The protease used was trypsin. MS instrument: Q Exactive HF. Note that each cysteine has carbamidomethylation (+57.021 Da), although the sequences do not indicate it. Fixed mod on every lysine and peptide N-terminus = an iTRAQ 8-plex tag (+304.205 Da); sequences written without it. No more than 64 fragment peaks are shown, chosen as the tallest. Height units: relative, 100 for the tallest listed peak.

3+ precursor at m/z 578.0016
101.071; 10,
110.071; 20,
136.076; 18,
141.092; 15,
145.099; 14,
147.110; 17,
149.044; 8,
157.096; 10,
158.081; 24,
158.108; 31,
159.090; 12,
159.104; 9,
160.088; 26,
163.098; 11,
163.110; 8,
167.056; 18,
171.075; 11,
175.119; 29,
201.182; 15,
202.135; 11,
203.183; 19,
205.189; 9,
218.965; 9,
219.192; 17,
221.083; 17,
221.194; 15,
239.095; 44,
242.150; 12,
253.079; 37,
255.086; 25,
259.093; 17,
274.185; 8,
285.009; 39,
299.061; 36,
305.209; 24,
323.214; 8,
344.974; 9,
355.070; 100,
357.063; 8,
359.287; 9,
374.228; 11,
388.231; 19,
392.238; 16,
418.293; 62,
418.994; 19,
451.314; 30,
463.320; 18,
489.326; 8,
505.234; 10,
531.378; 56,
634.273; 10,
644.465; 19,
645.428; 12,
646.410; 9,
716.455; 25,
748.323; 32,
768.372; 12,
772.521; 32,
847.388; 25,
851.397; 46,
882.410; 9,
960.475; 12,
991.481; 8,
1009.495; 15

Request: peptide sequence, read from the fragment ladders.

From precursor m/z 578.0016 and charge 3+, the neutral mass comes to 1730.983 Da.

Start at 19.018 (water plus a proton) and follow the y series from the C-terminus:
y1 175.119: +156.101 = R
y ion 505.234: +330.115 = a stretch of undetermined residues
y ion 634.273: +129.039 = E
y ion 748.323: +114.050 = N
y ion 847.388: +99.065 = V
y ion 960.475: +113.087 = L/I
What is left from the last y ion to MH+: 771.52 = a stretch of undetermined residues

b series | from N-terminus | start H+ (1.007):
b1 418.293: +417.286 = L/I with the terminal +304.21
b2 531.378: +113.085 = L/I
b3 644.465: +113.087 = L/I
b4 772.521: +128.056 = Q

Sequence with mass gaps: LLLQLVNE[330.115 Da]R. Mass does not tell L from I, so L stands for either.

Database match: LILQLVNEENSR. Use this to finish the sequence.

330.115 = ENS (calculated 330.118)
Total: 1730.983 Da calculated, 1730.983 Da from the precursor.

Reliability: 0.99
Matched peaks:
101.071  Q immonium
175.119  y1
418.293  b1
505.234  y4
531.378  b2
634.273  y5
644.465  b3
748.323  y6
772.521  b4
847.388  y7
960.475  y8